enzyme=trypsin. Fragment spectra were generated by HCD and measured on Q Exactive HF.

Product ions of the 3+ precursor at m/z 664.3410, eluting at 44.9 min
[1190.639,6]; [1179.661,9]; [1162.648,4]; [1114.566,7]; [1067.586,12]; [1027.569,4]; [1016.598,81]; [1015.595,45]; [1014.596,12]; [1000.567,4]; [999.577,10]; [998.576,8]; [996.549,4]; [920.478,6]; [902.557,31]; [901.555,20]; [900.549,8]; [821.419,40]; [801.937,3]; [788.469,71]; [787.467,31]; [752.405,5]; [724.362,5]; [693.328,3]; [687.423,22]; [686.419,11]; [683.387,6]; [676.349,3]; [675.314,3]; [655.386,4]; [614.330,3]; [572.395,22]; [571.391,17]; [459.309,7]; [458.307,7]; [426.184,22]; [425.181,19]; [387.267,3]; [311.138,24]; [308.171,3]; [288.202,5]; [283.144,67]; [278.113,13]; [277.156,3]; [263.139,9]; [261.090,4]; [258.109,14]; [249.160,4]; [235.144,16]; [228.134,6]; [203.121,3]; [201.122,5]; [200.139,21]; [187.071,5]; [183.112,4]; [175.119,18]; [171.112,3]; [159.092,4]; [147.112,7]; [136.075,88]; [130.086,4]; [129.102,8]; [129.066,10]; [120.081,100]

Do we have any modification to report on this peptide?
The answer is no.

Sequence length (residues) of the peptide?
Length: 18 residues.

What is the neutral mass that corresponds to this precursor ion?
1990.001 Da, i.e. (m/z − 1.00728) × 3.

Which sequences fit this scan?
AGEMVYIIGHVPPGFFEK
P(correct): 0.99

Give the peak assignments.
120.08 -> imm F | 129.07 -> b2 | 129.10 -> y1-H2O | 130.09 -> y1-NH3 | 136.08 -> imm Y | 147.11 -> y1 | 258.11 -> b3 | 308.17 -> int IGH | 614.33 -> y11^2 | 675.31 -> int PPGFFE | 724.36 -> y6 | 752.41 -> y13^2 | 801.94 -> y14^2 | 821.42 -> y7 | 920.48 -> y8 | 1114.57 -> y10

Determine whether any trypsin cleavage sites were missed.
No.

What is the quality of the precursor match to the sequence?
-0.5 ppm, based on a calculated m/z of 664.3414.

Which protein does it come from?
Acid sphingomyelinase-like phosphodiesterase (A0A480YIE4), residues 243 to 260 (other genes whose proteins hold it: 24).